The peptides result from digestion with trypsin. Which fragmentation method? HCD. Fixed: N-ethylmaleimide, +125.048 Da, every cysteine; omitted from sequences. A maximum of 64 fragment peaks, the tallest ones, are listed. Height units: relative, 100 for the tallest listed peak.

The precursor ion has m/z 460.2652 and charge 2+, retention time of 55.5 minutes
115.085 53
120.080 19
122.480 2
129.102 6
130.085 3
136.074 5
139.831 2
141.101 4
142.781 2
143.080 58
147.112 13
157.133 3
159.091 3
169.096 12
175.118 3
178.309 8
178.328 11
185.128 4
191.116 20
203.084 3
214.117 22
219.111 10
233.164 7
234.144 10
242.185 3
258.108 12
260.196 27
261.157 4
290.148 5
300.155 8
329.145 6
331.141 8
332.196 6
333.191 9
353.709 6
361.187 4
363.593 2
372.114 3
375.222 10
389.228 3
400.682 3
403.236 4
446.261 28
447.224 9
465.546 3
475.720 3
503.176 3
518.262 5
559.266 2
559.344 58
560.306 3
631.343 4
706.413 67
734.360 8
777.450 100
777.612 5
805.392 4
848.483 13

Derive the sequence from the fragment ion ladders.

Neutral precursor mass: 918.516 Da, from m/z 460.2652 at charge 2+.

Beginning at water plus a proton (19.018), read the y ions from the C-terminus:
y1 147.112: +128.094 = K
y2 260.196: +113.084 = L/I
y3 375.222: +115.026 = D
y4 446.261: +71.039 = A
y5 559.344: +113.083 = L/I
y6 706.413: +147.069 = F
y7 777.450: +71.037 = A
y8 848.483: +71.033 = A
The whole peptide (MH+) lies 71.04 above the last y ion, matching A

The b ions, taken from the N-terminus, build up from a proton (1.007):
b2 143.080: +142.073 = maybe A + A
b3 214.117: +71.037 = A
b4 361.187: +147.070 = F

Assigned peptide AAAFIADLK, theoretical mass 918.517 Da. Note that the steps do not separate L from I.

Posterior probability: 99%
Peak assignments:
- y1, 147.112
- y2, 260.196
- y3, 375.222
- y4, 446.261
- y5, 559.344
- y6, 706.413
- y6²⁺, 353.709
- y7, 777.450
- y7²⁺, 389.228
- y8, 848.483
- b2, 143.080
- b3, 214.117
- b4, 361.187
- y1-H2O, 129.102
- y1-NH3, 130.085
- y2-H2O, 242.185
- a2, 115.085
- a4, 333.191
- int. IA-CO, 157.133
- int. IA, 185.128
- int. AF-CO, 191.116
- int. AF, 219.111
- int. FI-CO, 233.164
- int. FI, 261.157
- int. AAF, 290.148
- int. IAD, 300.155
- int. AFI, 332.196
- int. AAFI, 403.236
- int. FIAD, 447.224
- imm. F, 120.080